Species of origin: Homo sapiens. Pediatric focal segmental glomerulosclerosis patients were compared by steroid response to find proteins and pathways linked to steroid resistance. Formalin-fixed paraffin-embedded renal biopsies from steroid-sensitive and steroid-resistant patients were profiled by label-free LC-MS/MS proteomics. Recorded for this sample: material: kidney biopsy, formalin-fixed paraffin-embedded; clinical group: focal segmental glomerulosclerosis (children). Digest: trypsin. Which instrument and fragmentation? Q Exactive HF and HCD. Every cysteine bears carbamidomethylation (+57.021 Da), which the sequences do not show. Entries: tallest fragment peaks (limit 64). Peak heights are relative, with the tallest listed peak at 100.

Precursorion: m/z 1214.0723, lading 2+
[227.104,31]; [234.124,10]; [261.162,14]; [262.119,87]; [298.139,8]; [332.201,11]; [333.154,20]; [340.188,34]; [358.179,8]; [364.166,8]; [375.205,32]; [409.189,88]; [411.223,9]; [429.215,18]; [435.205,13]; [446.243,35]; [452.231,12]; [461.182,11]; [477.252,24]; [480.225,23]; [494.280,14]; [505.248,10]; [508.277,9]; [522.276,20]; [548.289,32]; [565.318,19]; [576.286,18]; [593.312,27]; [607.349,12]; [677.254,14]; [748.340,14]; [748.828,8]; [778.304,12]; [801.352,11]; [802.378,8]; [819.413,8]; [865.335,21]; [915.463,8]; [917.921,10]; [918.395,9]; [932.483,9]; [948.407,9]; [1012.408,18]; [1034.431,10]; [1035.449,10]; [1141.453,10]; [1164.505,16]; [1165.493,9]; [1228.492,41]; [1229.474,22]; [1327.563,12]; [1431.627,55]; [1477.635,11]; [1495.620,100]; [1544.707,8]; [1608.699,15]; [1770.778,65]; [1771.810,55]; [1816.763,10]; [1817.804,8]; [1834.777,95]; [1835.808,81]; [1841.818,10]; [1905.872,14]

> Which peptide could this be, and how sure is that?
FNFLAPELPAVSEFSTSETM[+15.9949]GH [very high]

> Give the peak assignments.
234.124 (a2) | 262.119 (b2) | 298.139 (int. APE) | 332.201 (int. FLA) | 340.188 (int. PEL) | 375.205 (int. NFL) | 409.189 (b3) | 411.223 (int. LAPE) | 446.243 (int. NFLA) | 461.182 (y4) | 494.280 (a4) | 505.248 (b4-NH3) | 508.277 (int. PELPA) | 522.276 (b4) | 565.318 (a5) | 576.286 (b5-NH3) | 593.312 (b5) | 607.349 (int. PELPAV) | 677.254 (y6) | 778.304 (y7) | 802.378 (b7-NH3) | 819.413 (b7) | 865.335 (y8) | 915.463 (b8-NH3) | 917.921 (y17++) | 932.483 (b8) | 948.407 (y9-CH4SO) | 1012.408 (y9) | 1141.453 (y10) | 1228.492 (y11) | 1327.563 (y12) | 1477.635 (y14-H2O) | 1495.620 (y14) | 1608.699 (y15) | 1905.872 (y18)

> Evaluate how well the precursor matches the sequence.
The error is +8.2 ppm, given a calculated m/z of 1214.0623.